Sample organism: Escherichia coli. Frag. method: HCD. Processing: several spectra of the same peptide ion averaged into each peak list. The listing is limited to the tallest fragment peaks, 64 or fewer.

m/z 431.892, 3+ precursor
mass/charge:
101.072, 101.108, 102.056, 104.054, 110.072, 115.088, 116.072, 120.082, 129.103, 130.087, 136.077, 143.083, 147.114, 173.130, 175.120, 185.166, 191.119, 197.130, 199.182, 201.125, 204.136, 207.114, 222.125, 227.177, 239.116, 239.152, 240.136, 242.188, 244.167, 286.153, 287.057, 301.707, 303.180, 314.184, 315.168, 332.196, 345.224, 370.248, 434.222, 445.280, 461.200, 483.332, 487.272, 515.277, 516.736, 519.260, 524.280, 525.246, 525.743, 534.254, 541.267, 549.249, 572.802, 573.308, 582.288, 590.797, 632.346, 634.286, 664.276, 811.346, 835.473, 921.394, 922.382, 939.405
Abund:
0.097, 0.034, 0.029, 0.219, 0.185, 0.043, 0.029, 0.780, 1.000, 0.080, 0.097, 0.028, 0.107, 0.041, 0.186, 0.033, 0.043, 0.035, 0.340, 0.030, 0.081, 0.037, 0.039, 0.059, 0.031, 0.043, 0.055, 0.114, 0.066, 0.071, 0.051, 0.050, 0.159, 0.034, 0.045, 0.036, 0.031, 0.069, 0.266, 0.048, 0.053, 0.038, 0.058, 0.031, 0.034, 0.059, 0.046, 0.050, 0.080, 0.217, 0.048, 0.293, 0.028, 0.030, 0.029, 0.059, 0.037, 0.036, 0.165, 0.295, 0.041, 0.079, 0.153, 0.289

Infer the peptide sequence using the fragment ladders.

A precursor at m/z 431.892 with charge 3+ means a neutral mass of 1292.654 Da.

y ions read from the C-terminal end; the starting point is water plus a proton (19.018):
y1 175.120: +156.102 = R
y2 303.180: +128.060 = Q
y3 434.222: +131.042 = M
y4 549.249: +115.027 = D
y5 664.276: +115.027 = D
y6 811.346: +147.070 = F
y7 939.405: +128.059 = Q
From: last y ion; to: whole peptide (MH+); difference: 354.26 = a stretch of undetermined residues

b series | from N-terminus | start H+ (1.007):
b2 227.177: +226.170 = a gap consistent with L/I + L/I
b4 483.332: +256.155 = a gap that fits K + Q (order open)

Across the two ladders, b 227.177 to the complement of y 939.405: 128.09 = K

These steps get as far as <226.170>KQFDDMQR, leaving the gaps open.

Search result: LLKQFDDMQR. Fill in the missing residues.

226.170 Da is LL, whose residues add up to 226.168.
Its calculated mass is 1292.655 Da, and the precursor gives 1292.654.

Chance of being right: 99%
Peaks accounted for: 175.12 is y(1)+, 303.18 is y(2)+, 434.22 is y(3)+, 549.25 is y(4)+, 664.28 is y(5)+, 811.35 is y(6)+, 939.41 is y(7)+, 534.25 is y(8)++, 590.80 is y(9)++, 227.18 is b(2)+, 483.33 is b(4)+, 286.15 is y(2)-NH3+, 921.39 is y(7)-H2O+, 922.38 is y(7)-NH3+, 461.20 is y(7)-H2O++, 525.25 is y(8)-H2O++, 525.74 is y(8)-NH3++, 582.29 is y(9)-NH3++, 199.18 is a(2)+, 242.19 is LK internal, 370.25 is LKQ internal, 519.26 is KQFD internal, 101.07 is imm(Q), 101.11 is imm(K), 104.05 is imm(M), 120.08 is imm(F)